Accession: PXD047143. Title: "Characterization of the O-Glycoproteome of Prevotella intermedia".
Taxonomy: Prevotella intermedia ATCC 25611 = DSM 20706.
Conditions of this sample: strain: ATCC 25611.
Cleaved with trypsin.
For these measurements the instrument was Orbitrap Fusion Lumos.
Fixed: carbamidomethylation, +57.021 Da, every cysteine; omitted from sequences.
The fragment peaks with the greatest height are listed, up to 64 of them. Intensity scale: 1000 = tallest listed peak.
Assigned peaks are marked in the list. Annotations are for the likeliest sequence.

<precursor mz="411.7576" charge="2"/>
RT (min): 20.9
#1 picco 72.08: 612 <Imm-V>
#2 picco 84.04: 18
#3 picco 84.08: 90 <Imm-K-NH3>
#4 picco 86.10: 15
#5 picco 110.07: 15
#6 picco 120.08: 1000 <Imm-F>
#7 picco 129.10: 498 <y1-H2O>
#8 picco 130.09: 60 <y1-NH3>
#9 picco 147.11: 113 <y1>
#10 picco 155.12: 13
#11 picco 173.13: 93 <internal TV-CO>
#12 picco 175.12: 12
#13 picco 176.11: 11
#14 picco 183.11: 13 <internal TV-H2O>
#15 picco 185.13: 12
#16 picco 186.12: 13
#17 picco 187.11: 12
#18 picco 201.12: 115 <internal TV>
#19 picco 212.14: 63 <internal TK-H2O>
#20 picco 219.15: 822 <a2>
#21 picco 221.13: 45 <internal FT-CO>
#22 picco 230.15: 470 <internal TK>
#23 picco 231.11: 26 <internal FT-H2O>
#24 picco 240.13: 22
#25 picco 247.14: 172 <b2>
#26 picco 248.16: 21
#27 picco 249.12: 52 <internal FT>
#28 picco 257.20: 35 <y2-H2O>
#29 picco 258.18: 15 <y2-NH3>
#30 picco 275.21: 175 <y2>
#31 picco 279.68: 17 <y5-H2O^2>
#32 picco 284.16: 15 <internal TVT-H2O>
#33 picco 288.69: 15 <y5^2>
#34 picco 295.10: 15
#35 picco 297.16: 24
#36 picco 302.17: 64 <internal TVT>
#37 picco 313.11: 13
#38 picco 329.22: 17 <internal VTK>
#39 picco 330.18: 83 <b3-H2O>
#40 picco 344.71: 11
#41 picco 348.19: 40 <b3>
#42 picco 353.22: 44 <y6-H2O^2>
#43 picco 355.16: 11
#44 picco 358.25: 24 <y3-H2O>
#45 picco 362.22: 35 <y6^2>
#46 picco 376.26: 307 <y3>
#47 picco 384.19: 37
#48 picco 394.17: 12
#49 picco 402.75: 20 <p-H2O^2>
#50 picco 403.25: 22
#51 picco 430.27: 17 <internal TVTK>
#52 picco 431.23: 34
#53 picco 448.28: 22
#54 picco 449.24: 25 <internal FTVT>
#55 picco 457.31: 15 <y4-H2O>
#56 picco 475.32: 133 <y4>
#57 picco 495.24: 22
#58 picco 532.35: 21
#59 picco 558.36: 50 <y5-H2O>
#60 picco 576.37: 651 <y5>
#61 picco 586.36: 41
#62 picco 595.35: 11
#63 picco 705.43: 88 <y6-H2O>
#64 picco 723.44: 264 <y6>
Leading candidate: VFTVTKK (prob. 99%)
Modifications: none
Chemical formula: C39H67N9O10
Monoisotopic mass: 821.5011 Da
Matched intensity: 93%
Cleavages seen: 6 of 6
Protein match: Uncharacterized protein (CTM62_07415, A0A2D3L7P8)